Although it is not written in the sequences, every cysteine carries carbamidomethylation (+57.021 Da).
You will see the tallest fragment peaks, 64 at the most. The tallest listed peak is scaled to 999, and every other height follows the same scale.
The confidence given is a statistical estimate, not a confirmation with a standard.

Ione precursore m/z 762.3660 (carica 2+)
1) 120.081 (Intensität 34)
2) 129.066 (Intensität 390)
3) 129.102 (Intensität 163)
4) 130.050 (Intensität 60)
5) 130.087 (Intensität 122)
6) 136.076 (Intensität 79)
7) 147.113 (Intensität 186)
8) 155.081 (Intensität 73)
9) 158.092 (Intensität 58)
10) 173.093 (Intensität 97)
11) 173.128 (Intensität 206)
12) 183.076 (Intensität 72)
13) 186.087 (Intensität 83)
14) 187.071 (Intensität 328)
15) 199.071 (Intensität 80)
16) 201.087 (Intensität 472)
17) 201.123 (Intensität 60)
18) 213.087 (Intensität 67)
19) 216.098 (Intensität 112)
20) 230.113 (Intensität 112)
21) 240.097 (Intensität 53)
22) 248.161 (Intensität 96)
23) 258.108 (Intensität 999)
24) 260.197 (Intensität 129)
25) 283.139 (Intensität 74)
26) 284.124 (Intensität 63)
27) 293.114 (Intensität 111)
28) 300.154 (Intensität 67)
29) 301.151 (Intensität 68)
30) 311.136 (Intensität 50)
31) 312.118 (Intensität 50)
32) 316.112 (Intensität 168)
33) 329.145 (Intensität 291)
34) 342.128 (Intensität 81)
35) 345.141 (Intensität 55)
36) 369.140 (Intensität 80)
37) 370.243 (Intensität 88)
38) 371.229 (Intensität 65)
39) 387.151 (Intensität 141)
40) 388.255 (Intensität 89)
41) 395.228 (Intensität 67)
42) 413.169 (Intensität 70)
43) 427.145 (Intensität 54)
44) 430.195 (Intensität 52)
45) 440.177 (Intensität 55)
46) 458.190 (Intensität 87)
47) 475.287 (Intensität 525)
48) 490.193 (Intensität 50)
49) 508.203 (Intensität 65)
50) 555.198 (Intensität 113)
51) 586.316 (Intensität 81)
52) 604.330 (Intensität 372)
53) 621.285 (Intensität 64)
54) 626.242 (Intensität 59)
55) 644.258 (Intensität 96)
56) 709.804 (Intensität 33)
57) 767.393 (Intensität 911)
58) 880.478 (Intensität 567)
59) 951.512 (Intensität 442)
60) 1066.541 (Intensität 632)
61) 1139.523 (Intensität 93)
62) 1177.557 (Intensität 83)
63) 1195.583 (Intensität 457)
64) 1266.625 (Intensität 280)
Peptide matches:
* AGEAEDALYESQIK [0.99]
Precursor error: +1.5 ppm; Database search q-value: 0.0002; Order not fixed by the main ion series: A1-G2
Peak annotations:
258.11 b3+
767.39 y6+
1066.54 y9+
880.48 y7+
475.29 y4+
201.09 int. EA
1195.58 y10+
951.51 y8+
129.07 b2+
604.33 y5+
187.07 int. GE
329.15 b4+
1266.63 y11+
147.11 y1+
316.11 int. AED
129.10 y1-H2O+
387.15 int. GEAE
260.20 y2+
130.09 y1-NH3+
216.10 int. SQ
230.11 a3+
293.11 int. YE
173.09 int. EA-CO
644.26 b7+
388.26 y3+
370.24 y3-H2O+
458.19 b5+
586.32 y5-H2O+
136.08 imm(Y)
183.08 int. EA-H2O
301.15 a4+
300.15 int. DAL
371.23 y3-NH3+
508.20 int. YESQ
626.24 b7-H2O+
345.14 int. ESQ
440.18 b5-H2O+
240.10 b3-H2O+
430.20 a5+
311.14 b4-H2O+

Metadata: The sample material stems from Verticillium dahliae JR2. Conditions of this sample: strain: JR2; material: mycelium; medium: simulated xylem medium; time: 2 days; extract: GFP pull-down eluate. Cleavage enzyme: trypsin. MS used: Q Exactive HF. Where isotope peaks gave a fragment's charge, it was converted to its singly charged m/z.